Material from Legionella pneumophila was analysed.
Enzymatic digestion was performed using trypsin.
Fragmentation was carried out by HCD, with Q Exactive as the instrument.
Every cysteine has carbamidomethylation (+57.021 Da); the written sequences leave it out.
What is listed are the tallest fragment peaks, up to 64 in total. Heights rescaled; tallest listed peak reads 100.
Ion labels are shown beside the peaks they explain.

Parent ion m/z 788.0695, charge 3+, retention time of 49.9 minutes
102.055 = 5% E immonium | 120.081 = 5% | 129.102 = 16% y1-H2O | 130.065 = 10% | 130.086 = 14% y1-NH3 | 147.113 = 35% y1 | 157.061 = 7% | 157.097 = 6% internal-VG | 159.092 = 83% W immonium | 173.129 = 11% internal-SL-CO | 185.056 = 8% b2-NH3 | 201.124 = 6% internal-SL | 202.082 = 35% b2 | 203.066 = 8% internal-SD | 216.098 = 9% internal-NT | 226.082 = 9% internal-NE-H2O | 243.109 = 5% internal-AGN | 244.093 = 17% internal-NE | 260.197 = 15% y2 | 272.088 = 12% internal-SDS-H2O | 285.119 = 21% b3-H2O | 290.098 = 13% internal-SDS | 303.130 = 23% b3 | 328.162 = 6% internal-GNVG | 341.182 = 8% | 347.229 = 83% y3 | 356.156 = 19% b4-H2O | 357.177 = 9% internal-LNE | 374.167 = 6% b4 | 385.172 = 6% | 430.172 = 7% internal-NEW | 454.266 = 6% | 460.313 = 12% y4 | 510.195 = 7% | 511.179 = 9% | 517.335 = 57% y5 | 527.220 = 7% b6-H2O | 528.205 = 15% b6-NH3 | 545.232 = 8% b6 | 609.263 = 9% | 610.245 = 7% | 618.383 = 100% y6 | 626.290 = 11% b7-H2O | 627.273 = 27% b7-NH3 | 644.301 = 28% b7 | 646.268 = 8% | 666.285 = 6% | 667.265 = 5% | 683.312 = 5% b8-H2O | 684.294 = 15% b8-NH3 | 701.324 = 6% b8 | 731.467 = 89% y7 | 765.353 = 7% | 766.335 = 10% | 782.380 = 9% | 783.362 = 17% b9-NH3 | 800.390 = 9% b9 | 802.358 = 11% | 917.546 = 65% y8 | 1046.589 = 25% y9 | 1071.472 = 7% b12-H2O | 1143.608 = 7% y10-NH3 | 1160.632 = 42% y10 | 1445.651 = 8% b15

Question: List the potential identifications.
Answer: SNTAGNVGVSDSLNEWLTGISIK
Confidence: 0.99
Alternative assignments: none

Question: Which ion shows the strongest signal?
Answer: Ion y6 is the peak at m/z 618.383: the last 6 residues (TGISIK), charge 1+.

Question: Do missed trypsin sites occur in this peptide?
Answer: It has none.

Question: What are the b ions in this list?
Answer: b2, b3, b4, b6, b7, b8, b9 and b15.

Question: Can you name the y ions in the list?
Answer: y1, y2, y3, y4, y5, y6, y7, y8, y9 and y10.